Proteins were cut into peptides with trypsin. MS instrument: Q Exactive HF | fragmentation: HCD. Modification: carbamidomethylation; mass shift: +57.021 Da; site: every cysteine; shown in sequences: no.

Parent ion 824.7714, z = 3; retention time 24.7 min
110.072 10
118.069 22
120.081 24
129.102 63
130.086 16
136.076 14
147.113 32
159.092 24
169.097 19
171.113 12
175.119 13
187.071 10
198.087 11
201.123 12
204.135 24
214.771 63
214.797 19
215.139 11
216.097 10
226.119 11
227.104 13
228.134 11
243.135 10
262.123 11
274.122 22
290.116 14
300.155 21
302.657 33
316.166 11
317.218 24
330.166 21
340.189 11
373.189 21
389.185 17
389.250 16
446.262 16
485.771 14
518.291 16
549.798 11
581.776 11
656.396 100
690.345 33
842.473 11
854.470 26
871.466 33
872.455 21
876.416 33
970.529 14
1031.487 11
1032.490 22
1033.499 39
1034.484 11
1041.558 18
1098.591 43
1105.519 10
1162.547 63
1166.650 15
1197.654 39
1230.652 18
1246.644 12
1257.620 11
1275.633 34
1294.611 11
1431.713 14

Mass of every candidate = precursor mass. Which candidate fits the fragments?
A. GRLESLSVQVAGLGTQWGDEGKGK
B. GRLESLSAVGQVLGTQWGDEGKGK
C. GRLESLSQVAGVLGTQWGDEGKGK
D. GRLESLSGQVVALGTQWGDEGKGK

C
Matches (b and y ions) = 14 for A, 15 for B, 18 for C and 11 for D.

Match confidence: firm
Assignments: y1-H2O 129.102 | y1-NH3 130.086 | y1 147.113 | imm. W 159.092 | y2 204.135 | int. VAG 228.134 | int. LES 330.166 | y4 389.250 | b9++ 485.771 | y5 518.291 | b11++ 549.798 | y11++ 581.776 | y7 690.345 | b8 871.466 | y8 876.416 | b9 970.529 | b10 1041.558 | b11 1098.591 | y10 1105.519 | y11 1162.547 | b12 1197.654 | y12-H2O 1257.620 | y12 1275.633 | y14 1431.713